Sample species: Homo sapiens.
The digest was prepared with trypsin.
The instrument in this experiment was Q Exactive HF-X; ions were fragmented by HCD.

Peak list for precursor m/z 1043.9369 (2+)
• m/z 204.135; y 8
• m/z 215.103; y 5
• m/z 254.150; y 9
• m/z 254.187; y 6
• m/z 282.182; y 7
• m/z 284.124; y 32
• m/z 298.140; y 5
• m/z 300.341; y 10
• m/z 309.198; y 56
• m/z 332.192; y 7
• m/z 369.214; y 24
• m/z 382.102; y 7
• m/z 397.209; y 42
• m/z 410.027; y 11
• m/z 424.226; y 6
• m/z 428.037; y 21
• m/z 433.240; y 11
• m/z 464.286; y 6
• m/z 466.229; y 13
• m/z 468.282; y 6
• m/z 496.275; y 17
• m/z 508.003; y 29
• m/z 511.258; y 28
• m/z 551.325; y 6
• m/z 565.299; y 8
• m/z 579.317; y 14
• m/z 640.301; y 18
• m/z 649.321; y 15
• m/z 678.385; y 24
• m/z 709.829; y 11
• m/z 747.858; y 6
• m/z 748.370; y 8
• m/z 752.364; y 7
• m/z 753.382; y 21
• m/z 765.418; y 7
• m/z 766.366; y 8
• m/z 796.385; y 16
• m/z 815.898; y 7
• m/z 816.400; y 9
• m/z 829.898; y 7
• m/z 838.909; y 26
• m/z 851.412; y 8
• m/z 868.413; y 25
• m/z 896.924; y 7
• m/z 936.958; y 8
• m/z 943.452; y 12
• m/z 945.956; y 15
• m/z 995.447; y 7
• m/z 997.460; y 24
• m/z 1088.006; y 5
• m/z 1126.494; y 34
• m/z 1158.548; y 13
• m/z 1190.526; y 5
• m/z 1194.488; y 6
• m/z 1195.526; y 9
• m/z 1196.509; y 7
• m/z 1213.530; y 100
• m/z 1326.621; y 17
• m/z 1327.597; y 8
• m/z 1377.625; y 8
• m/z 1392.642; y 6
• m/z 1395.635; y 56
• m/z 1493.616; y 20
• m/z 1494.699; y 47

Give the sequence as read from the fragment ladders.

At charge 2+, a precursor m/z of 1043.9369 gives a neutral mass of 2085.859 Da.

y-ion ladder, read starting at the C-terminus, from H2O plus a proton (19.018):
y? 309.198: +290.180 = a gap of unknown composition
y? 424.226: +115.028 = D
y? 511.258: +87.032 = S
y? 640.301: +129.043 = E
y? 753.382: +113.081 = L/I
y? 868.413: +115.031 = D
y? 997.460: +129.047 = E
y? 1126.494: +129.034 = E
y? 1213.530: +87.036 = S
y? 1326.621: +113.091 = L/I
y? 1493.616: +166.995 = S(+79.97)
From: last y ion; to: whole peptide (MH+); difference: 593.25 = a gap of unknown composition

From the N-terminus, the b series, with one proton (1.007) as its origin:
b2 215.103: +214.096 = a gap consistent with D + V
b3 382.102: +166.999 = S(+79.97)

Between the cleavages of b 382.102 and y 1493.616, by the precursor mass: 212.16 = a gap consistent with L/I + V

Partial sequence: (214.096 Da)S(ph)(212.16 Da)S(ph)LSEEDLESD(290.180 Da). L stands for leucine or isoleucine, which have the same mass.

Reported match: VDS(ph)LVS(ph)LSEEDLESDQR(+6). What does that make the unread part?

VD accounts for the 214.096 gap (calc. 214.095).
LV accounts for the 212.16 gap (calc. 212.152).
QR(+6) accounts for the 290.180 gap (calc. 290.180).
Whole peptide: calculated 2085.849 Da, measured 2085.859.

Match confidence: 99%
Peaks accounted for:
* 1213.53 = y10
* 1395.64 = y12-H3PO4
* 309.20 = y2
* 1494.70 = y13-H3PO4
* 397.21 = b4-H3PO4
* 1126.49 = y9
* 284.12 = b3-H3PO4
* 511.26 = y4
* 868.41 = y7
* 997.46 = y8
* 753.38 = y6
* 1493.62 = y12
* 640.30 = y5
* 496.28 = b5-H3PO4
* 1326.62 = y11
* 1195.53 = y10-H2O
* 382.10 = b3
* 1196.51 = y10-NH3
* 747.86 = y13-H3PO4^2
* 424.23 = y3
* 215.10 = b2